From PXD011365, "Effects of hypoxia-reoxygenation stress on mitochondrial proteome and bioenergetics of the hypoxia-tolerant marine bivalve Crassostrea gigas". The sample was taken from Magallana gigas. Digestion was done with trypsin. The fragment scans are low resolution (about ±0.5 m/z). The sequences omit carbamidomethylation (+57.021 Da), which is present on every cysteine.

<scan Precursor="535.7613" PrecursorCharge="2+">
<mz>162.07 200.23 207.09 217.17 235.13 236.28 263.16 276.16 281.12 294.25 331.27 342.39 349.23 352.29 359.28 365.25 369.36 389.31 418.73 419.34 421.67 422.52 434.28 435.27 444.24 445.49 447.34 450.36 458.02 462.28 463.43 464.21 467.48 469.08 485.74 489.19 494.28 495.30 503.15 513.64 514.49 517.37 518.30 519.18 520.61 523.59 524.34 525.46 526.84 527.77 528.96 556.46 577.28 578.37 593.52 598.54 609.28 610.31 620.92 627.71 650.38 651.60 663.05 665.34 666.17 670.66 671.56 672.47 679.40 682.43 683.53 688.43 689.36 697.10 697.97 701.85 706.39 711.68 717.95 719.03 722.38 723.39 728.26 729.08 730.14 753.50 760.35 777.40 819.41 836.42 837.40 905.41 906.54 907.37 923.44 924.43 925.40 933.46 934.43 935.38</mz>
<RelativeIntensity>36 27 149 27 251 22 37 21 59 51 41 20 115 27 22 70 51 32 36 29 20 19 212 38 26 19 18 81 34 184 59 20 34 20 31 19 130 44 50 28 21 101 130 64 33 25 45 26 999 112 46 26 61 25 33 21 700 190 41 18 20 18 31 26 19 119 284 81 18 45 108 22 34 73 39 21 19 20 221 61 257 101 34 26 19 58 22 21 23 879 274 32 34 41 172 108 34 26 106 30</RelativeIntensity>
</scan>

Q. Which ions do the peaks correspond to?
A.
294.25,y(2)
365.25,y(3)
494.28,y(4)
609.28,y(5)
722.38,y(6)
836.42,y(7)
923.44,y(8)
235.13,b(2)
349.23,b(3)
462.28,b(4)
577.28,b(5)
777.40,b(7)
924.43,b(8)
276.16,y(2)-H2O
819.41,y(7)-NH3
905.41,y(8)-H2O
217.17,b(2)-H2O
444.24,b(4)-H2O
689.36,b(6)-NH3
760.35,b(7)-NH3
907.37,b(8)-NH3
207.09,a(2)
434.28,a(4)
526.84,parent-H2O++
463.43,b(4) M+1
495.30,y(4) M+1
578.37,b(5) M+1
610.31,y(5) M+1
723.39,y(6) M+1
837.40,y(7) M+1
925.40,b(8) M+1

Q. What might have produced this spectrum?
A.
1. FSNIDEAFK 0.99

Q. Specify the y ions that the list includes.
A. y2, y3, y4, y5, y6, y7 and y8.